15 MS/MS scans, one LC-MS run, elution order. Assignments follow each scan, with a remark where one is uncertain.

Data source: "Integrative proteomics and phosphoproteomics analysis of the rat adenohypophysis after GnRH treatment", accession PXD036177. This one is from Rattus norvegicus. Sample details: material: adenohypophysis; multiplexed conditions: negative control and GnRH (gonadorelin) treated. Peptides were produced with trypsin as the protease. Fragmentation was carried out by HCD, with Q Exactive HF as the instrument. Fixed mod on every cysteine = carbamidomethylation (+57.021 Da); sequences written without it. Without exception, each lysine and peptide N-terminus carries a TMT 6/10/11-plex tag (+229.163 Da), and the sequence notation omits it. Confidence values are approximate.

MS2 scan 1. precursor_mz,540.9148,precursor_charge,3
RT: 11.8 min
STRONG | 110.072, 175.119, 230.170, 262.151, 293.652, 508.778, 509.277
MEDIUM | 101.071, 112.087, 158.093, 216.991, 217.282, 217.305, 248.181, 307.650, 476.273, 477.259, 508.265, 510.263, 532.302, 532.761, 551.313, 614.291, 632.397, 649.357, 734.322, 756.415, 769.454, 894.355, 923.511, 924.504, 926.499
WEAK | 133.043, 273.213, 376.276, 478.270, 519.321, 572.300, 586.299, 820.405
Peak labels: 110.072 -> H immonium, 112.087 -> R-NH3 immonium, 133.043 -> C(cam) immonium, 158.093 -> y1-NH3, 175.119 -> y1, 230.170 -> tag ion, 307.650 -> b3²⁺, 586.299 -> a3, 614.291 -> b3, 734.322 -> y6, 894.355 -> y7
Interpretation: CSHLCGENCVR, 55%

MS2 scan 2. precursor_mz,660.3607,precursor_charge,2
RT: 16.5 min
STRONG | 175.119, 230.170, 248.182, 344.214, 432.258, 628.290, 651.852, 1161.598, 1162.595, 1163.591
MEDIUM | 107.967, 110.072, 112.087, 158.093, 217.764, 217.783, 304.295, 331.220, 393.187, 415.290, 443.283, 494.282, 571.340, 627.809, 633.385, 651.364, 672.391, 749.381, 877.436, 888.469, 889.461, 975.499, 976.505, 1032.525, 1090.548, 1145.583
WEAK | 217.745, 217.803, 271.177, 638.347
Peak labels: no assignments
Interpretation: no reliable match

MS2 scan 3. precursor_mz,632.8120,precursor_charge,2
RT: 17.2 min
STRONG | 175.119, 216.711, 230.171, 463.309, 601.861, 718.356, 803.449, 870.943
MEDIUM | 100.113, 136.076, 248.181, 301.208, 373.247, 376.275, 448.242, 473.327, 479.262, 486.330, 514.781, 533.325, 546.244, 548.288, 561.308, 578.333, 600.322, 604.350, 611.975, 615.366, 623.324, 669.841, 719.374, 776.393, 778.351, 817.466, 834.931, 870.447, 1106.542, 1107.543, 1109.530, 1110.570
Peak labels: no assignments
Interpretation: unknown

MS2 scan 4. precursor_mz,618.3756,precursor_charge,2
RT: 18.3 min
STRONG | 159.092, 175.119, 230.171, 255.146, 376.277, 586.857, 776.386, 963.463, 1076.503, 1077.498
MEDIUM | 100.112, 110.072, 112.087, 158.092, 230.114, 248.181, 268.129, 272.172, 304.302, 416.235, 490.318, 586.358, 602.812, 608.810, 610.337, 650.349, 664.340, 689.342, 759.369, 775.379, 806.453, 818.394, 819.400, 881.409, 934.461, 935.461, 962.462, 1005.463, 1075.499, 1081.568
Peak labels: 230.171 -> tag ion, 376.277 -> y1, 806.453 -> y6
Interpretation: SLGSQASK, 25%; alternatively SMGTKPR as its M+1 isotope, 10%
Different peptides fit this precursor.

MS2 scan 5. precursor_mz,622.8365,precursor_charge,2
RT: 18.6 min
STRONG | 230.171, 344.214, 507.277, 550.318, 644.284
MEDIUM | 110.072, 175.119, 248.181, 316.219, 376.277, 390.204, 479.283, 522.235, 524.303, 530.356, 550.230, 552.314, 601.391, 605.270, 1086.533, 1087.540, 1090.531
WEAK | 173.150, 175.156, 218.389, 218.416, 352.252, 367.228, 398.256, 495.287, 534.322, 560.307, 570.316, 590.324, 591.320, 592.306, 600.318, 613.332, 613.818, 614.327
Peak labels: no assignments
Interpretation: none found

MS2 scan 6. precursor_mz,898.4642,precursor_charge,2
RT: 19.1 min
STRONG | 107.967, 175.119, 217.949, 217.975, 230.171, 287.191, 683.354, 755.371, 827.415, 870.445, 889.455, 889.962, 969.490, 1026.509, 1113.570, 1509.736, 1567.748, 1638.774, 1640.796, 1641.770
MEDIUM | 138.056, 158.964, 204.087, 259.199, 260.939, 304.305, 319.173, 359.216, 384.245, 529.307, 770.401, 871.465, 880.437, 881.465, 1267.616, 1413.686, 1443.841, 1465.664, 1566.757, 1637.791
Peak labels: no assignments
Interpretation: not identified

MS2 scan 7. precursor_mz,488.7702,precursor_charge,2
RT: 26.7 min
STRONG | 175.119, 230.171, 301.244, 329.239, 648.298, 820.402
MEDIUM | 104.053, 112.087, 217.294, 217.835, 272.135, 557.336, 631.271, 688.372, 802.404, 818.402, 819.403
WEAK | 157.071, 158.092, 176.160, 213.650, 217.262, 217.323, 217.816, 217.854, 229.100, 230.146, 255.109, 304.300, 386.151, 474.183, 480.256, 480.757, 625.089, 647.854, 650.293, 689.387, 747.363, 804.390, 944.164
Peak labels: no assignments
Interpretation: no reliable match

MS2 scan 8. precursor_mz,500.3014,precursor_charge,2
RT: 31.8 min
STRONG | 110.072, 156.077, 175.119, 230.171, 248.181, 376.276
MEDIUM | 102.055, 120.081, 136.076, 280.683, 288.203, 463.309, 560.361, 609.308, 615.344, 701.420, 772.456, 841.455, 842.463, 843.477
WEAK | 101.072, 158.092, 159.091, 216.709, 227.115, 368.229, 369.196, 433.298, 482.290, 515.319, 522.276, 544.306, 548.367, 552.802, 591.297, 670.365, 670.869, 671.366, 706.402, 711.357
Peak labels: 158.092 -> y1-NH3, 159.091 -> W immonium, 175.119 -> y1, 230.171 -> tag ion, 288.203 -> y2, 368.229 -> y3-NH3, 544.306 -> b3, 615.344 -> b4
Interpretation: GWAAPIR, 65%

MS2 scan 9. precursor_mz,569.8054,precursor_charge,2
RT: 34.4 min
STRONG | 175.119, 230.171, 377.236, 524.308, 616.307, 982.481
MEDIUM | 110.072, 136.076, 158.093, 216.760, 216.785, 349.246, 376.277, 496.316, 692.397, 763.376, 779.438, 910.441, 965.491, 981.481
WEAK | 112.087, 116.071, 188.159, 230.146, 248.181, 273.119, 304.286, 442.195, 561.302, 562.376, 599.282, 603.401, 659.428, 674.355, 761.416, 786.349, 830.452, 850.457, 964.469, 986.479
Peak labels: no assignments
Interpretation: unknown

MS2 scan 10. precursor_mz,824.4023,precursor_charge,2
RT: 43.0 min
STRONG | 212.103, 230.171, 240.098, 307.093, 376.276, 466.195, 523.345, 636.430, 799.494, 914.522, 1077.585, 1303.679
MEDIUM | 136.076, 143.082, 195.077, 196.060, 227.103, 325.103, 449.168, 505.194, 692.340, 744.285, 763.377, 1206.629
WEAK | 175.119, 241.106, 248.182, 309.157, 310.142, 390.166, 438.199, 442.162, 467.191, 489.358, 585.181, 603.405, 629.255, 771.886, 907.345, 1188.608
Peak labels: no assignments
Interpretation: unassigned

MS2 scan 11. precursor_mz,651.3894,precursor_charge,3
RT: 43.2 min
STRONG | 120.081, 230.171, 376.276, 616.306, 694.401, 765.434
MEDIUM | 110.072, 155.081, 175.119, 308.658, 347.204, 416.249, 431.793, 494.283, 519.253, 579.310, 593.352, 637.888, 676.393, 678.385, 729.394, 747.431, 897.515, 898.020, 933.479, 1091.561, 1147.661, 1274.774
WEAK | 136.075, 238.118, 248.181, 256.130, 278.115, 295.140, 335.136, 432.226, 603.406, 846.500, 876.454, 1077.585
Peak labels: 136.075 -> Y immonium, 230.171 -> tag ion, 376.276 -> y1, 416.249 -> b1, 431.793 -> y3²⁺, 579.310 -> b2, 637.888 -> y7²⁺, 678.385 -> b3, 1274.774 -> y7
Interpretation: WYVPLSDKEK, 65%
Looks chimeric with: TYVTAPGTGFLPGDTAR (3+, m/z 651.68): 175.119 -> y1, 347.204 -> y3, 494.283 -> b2, 519.253 -> y5, 593.352 -> b3, 616.306 -> y6, 694.401 -> b4, 729.394 -> y7, 765.434 -> b5, 876.454 -> y8, 933.479 -> y9, 1077.585 -> b9

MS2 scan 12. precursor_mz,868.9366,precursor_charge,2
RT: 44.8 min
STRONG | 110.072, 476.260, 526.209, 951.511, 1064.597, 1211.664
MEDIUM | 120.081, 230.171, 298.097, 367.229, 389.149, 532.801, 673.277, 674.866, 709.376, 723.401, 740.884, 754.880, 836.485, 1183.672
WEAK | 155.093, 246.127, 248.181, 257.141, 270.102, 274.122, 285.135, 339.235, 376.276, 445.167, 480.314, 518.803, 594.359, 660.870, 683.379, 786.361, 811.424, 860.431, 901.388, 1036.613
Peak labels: no assignments
Interpretation: no confident match

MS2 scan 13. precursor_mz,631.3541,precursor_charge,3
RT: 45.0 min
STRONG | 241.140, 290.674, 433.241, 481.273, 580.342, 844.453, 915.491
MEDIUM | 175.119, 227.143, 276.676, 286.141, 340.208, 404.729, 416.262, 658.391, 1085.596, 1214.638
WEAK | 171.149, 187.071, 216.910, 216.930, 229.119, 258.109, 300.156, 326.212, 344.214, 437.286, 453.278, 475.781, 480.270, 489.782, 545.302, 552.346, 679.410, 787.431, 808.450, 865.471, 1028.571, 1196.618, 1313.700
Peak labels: no assignments
Interpretation: no reliable match

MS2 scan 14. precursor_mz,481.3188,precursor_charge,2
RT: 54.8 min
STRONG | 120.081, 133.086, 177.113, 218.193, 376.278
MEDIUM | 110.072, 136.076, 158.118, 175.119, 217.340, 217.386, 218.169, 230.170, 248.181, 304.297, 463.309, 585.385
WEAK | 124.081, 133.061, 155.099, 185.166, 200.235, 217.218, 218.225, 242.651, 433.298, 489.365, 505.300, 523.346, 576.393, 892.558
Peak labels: no assignments
Interpretation: none found

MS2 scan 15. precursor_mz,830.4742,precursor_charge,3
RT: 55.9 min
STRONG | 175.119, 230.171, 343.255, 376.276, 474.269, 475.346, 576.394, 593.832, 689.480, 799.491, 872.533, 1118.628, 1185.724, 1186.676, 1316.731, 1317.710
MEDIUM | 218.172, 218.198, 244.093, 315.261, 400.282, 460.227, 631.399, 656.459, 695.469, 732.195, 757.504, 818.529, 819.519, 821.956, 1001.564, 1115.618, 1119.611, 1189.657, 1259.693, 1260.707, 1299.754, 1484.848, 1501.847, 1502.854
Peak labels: no assignments
Interpretation: unassigned
Seems to contain ions of: LISLTDENALAGNEELTVK (3+, m/z 830.14): 376.276 -> y1, 475.346 -> y2, 576.394 -> y3, 656.459 -> b4, 689.480 -> y4, 757.504 -> b5, 872.533 -> b6, 1115.618 -> b8, 1118.628 -> y8, 1189.657 -> y9